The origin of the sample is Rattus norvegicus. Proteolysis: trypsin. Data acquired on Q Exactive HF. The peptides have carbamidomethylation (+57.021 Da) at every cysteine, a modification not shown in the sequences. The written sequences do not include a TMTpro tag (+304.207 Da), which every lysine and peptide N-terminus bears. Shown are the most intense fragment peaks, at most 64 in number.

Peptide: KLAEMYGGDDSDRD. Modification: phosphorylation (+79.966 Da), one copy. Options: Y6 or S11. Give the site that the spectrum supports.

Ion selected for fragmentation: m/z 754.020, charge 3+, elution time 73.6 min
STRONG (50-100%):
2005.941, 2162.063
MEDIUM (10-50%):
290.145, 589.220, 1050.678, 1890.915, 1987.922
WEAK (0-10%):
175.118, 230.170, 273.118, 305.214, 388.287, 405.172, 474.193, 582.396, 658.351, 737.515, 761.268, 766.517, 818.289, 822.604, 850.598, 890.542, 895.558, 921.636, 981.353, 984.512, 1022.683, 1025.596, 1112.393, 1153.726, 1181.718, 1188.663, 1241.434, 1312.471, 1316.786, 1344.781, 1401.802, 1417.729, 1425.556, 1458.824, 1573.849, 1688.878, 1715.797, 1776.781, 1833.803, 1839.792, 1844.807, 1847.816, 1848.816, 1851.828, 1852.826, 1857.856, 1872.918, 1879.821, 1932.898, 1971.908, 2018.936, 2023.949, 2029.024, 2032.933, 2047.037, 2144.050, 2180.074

For b6 at 1344.781, b9 at 1573.849 and b10 at 1688.878, S11 gives a match and placement on Y6 gives none. Site = S11; peptide = KLAEMYGGDDS[Phospho]DRD.

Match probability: 99%
Identified fragments: 273.118 -> y2-NH3 | 290.145 -> y2 | 305.214 -> whole tag | 405.172 -> y3 | 474.193 -> y4-H3PO4 | 589.220 -> y5-H3PO4 | 737.515 -> b1 | 761.268 -> y7-H3PO4 | 818.289 -> y8-H3PO4 | 822.604 -> a2 | 850.598 -> b2 | 921.636 -> b3 | 981.353 -> y9-H3PO4 | 1022.683 -> a4 | 1050.678 -> b4 | 1112.393 -> y10-H3PO4 | 1153.726 -> a5 | 1181.718 -> b5 | 1241.434 -> y11-H3PO4 | 1312.471 -> y12-H3PO4 | 1316.786 -> a6 | 1344.781 -> b6 | 1401.802 -> b7 | 1425.556 -> y13-H3PO4 | 1458.824 -> b8 | 1573.849 -> b9 | 1688.878 -> b10 | 1872.918 -> b12-H3PO4 | 2029.024 -> b13-H3PO4